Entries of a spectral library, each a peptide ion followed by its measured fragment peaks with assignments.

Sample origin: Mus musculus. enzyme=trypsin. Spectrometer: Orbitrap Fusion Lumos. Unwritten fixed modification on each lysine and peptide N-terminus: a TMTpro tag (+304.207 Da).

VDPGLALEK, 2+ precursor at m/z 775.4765
110.071: 36
120.081: 16
136.075: 19
147.113: 16
173.149: 23
175.118: 81
179.170: 20
185.392: 14
186.153: 15
226.117: 17
230.170: 283
232.176: 77
248.193: 16
255.145: 17
268.165: 26 int PGL
281.581: 14
305.214: 278 intact tag
311.208: 18
317.178: 43
319.193: 36
321.209: 36
323.225: 23
339.202: 83 int PGLA
344.253: 14
376.287: 168 a1
388.287: 84
404.282: 313 b1
418.298: 17
421.309: 18
426.797: 16
434.257: 56
450.317: 27
451.284: 21
451.319: 454 y1
454.229: 30
470.761: 18
485.309: 19
492.311: 21
518.305: 38
519.309: 999 b2
533.320: 18
548.374: 24
549.284: 292
553.334: 17
564.403: 97
567.311: 26
580.362: 164 y2
581.330: 39 int PGLALE
618.419: 16
628.380: 17
633.391: 34
656.405: 17
662.368: 270
673.383: 70 b4
675.432: 27 y3-H2O
679.421: 19
689.451: 52
692.461: 30
693.445: 183 y3
696.355: 20
697.427: 20
703.436: 25
717.443: 16
727.432: 39
733.446: 46
743.929: 17
754.478: 36
758.473: 80 a5
761.435: 340
764.482: 184 y4
786.466: 122 b5
789.515: 594
800.471: 21
802.477: 56
857.502: 132 b6
871.505: 83
888.581: 39
934.589: 60 y6
970.584: 74 b7
986.545: 42
1001.667: 22
1013.628: 27 y7-H2O
1031.640: 719 y7
1071.639: 23 a8
1075.657: 19
1099.626: 103 b8
1116.688: 27
1117.649: 20
1129.652: 17
1130.009: 19
1145.636: 17
1146.669: 110 y8
1245.737: 26
1320.777: 42
1324.711: 22
1371.785: 34
1375.794: 19
1388.804: 77
1389.802: 210
1531.876: 108
Match confidence: confident